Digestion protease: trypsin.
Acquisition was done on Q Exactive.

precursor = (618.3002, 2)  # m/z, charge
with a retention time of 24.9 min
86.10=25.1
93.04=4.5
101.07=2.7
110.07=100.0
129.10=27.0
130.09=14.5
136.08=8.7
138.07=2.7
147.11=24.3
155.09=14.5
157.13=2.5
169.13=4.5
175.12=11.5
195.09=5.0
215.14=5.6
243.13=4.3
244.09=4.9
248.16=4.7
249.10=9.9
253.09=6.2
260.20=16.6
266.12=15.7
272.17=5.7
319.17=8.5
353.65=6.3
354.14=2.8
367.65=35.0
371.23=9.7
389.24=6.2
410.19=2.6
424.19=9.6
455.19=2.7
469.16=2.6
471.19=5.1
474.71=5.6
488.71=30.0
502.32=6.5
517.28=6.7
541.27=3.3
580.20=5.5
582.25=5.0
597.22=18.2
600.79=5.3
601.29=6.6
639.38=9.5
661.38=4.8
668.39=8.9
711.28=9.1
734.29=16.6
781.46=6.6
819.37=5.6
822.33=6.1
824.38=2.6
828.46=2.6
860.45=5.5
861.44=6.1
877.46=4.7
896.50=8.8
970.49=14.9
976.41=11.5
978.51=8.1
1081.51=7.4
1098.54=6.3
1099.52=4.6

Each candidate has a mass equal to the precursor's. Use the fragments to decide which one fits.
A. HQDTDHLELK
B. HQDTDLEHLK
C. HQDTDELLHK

Answer A: HQDTDHLELK. Matched b and y fragment ions: 14 for A, 9 for B and 6 for C.

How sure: probable, 90%
Labelled peaks:
imm(H): 110.07
b6²⁺: 367.65
b8²⁺: 488.71
y1-H2O: 129.10
imm(L/I): 86.10
y1: 147.11
b5: 597.22
b6: 734.29
y2: 260.20
b2: 266.12
y8: 970.49
y1-NH3: 130.09
b8: 976.41
b2-NH3: 249.10
y3-H2O: 371.23
b7²⁺: 424.19
y5: 639.38
y9-NH3: 1081.51
y4: 502.32
y9: 1098.54
y3: 389.24
int. DH: 253.09
int. LE-CO: 215.14
b5-NH3: 580.20
int. QD: 244.09
int. LE: 243.13
int. TDH: 354.14
imm(Q): 101.07
int. DTDH: 469.16